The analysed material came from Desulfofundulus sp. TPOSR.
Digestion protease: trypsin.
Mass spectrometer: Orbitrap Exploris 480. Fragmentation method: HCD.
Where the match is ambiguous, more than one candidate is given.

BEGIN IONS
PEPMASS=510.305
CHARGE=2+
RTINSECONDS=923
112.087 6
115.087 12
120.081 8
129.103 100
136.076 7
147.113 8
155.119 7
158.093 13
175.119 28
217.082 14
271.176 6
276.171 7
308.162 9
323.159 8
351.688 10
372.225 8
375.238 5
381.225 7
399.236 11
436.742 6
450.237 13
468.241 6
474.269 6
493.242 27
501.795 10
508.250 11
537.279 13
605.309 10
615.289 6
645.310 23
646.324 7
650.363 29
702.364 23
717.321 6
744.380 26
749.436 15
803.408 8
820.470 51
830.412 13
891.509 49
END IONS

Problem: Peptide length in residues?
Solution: The peptide has 9 residues.

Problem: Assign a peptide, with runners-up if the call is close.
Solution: KAAVLTNFR
Estimated probability: 0.99

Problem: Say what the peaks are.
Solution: [(820.470, "y7"), (891.509, "y8"), (650.363, "y5"), (175.119, "y1"), (749.436, "y6"), (158.093, "y1-NH3"), (537.279, "y4"), (501.795, "precursor-NH3++"), (120.081, "F immonium"), (271.176, "b3"), (112.087, "R-NH3 immonium")]

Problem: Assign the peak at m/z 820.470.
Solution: Peak m/z 820.470 -> y7: the last 7 residues (AVLTNFR), charge 1+.

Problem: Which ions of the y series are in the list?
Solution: y1, y4, y5, y6, y7 and y8.